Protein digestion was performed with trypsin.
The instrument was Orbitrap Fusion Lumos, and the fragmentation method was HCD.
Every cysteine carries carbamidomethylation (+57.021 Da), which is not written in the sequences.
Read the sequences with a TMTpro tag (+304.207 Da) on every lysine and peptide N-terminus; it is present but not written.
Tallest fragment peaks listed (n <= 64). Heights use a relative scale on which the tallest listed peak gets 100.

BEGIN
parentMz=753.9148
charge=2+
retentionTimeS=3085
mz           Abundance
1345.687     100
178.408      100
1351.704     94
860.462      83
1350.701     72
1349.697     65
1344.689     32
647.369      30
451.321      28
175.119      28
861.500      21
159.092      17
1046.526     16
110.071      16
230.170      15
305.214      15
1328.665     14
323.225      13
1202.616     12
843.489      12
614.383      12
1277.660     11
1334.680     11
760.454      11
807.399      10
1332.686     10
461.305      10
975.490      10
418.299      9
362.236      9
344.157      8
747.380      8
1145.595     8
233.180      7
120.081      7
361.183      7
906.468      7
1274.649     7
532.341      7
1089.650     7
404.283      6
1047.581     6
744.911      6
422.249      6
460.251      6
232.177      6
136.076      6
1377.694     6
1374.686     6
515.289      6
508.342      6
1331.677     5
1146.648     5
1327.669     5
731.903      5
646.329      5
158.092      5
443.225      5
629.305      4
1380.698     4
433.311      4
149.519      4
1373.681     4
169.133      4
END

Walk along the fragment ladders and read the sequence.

Neutral precursor mass: 1505.815 Da, from m/z 753.9148 at charge 2+.

Beginning at water plus a proton (19.018), read the y ions from the C-terminus:
y1 175.119: +156.101 = R
y(n) 361.183: +186.064 = a gap that may be W, or A + D, or E + G (this step gives no order)
y(n) 460.251: +99.068 = V
y(n) 646.329: +186.078 = W
y(n) 747.380: +101.051 = T
y(n) 860.462: +113.082 = L/I
y(n) 975.490: +115.028 = D
y(n) 1046.526: +71.036 = A
y(n) 1145.595: +99.069 = V
MH+ - last y ion: 361.23 = G with the terminal +304.21

b series, reading in from the N-terminus, initial value a proton (1.007):
b1 362.236: +361.229 = G with the terminal +304.21
b2 461.305: +99.069 = V
b3 532.341: +71.036 = A
b4 647.369: +115.028 = D
b5 760.454: +113.085 = L/I
b6 861.500: +101.046 = T
b7 1047.581: +186.081 = W
b8 1146.648: +99.067 = V
Interval from the last b ion to the full peptide (MH+ less H2O): 342.16 = a gap that may be R + W (this step gives no order)

That gives GVADLTWV{186.064}R; these steps do not settle the rest. Any L could be I.

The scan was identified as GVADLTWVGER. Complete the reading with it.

GE weighs 186.064, for the gap of 186.064.
Calculated mass 1505.816 Da; observed 1505.815 Da.

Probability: 0.99
Fragment matches:
y7: 860.462
b4: 647.369
y1: 175.119
b6: 861.500
imm(W): 159.092
y9: 1046.526
cleaved tag: 305.214
b6-H2O: 843.489
b5: 760.454
b2: 461.305
y8: 975.490
b1: 362.236
y3-NH3: 344.157
y6: 747.380
y10: 1145.595
y3: 361.183
b3: 532.341
b7: 1047.581
prec-H2O++: 744.911
y4: 460.251
b8: 1146.648
y5: 646.329
y1-NH3: 158.092
y4-NH3: 443.225
y5-NH3: 629.305
a2: 433.311